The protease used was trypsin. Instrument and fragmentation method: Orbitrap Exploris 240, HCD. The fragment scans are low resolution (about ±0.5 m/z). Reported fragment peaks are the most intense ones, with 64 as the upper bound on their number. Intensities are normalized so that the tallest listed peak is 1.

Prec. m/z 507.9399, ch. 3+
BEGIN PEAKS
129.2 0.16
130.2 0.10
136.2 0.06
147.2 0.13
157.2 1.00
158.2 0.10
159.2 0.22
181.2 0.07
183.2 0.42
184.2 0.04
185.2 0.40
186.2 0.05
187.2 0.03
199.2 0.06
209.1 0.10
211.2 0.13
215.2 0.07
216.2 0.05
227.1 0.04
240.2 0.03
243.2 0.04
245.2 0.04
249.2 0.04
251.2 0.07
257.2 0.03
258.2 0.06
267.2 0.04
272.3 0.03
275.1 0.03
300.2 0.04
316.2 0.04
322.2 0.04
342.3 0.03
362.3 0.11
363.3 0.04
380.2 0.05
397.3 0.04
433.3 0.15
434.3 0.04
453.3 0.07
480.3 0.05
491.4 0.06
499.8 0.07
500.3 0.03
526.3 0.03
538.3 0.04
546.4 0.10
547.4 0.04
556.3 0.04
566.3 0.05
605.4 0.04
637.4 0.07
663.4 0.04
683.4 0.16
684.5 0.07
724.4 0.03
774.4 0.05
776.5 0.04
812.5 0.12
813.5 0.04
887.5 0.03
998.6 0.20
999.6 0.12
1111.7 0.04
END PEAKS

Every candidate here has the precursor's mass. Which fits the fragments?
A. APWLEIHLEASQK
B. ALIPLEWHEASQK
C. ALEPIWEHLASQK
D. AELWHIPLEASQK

ALEPIWEHLASQK, candidate C. b and y ions matched: 7 for A, 8 for B, 14 for C and 8 for D.

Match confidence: 99%
Annotated peaks: {"y1+": 147.2, "y3+": 362.3, "y4+": 433.3, "y5+": 546.4, "y6+": 683.4, "y6++": 342.3, "y7+": 812.5, "y8+": 998.6, "y8++": 499.8, "y9+": 1111.7, "y9++": 556.3, "b2+": 185.2, "y1-H2O+": 129.2, "y2-H2O+": 257.2, "y2-NH3+": 258.2, "a2+": 157.2, "imm. W": 159.2, "y3+ 13C": 363.3, "y4+ 13C": 434.3, "y5+ 13C": 547.4, "y6+ 13C": 684.5, "y7+ 13C": 813.5, "y8+ 13C": 999.6}